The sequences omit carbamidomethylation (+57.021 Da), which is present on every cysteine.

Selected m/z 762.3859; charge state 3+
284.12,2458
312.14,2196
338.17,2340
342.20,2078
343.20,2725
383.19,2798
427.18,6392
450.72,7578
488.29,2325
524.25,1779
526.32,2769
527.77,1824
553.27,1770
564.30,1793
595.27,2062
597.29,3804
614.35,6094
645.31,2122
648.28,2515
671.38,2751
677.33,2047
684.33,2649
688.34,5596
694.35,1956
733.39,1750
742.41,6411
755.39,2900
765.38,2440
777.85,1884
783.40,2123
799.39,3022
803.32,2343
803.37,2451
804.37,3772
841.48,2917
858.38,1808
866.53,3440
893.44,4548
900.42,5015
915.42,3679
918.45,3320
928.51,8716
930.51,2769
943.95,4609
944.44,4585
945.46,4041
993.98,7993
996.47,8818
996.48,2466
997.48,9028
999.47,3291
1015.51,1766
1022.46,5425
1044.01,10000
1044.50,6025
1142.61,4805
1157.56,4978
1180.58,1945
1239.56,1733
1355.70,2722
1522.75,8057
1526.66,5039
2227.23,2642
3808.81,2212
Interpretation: VVTVGSATHYVGTVDMADLHGR
Reliability: strong
Other contenders: none
Chemical formula: C98H157N29O32S
Monoisotopic mass: 2284.1270 Da
Precursor error: +3.9 ppm
Cleavages seen: 6 of 21
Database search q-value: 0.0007
From protein: Polyprenol dehydrogenase (Dhrsx, Q8VBZ0)
Protein positions: 178-199
Measured neutral mass: 2284.136 Da
Residues whose order the peaks leave open: T3-V4, S6-A7, T8-Y10, V11-D15, M16-R22
Ion assignments: 614.35 b7; 799.39 y7; 893.44 b18-H2O²⁺; 915.42 y17²⁺; 943.95 y18²⁺; 996.47 y9-NH3; 997.48 y9-NH3 isotope; 1015.51 b10; 1044.01 y20²⁺

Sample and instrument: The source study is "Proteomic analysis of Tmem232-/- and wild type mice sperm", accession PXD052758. Source species: Mus musculus. Recorded for this sample: material: sperm from caudal epididymis; time: 8 weeks old; multiplexed genotypes: Tmem232 knockout and wild type. Cleaved with trypsin. Instrument = timsTOF Pro. Fragment m/z values are singly charged equivalents where a charge could be assigned, and as recorded otherwise.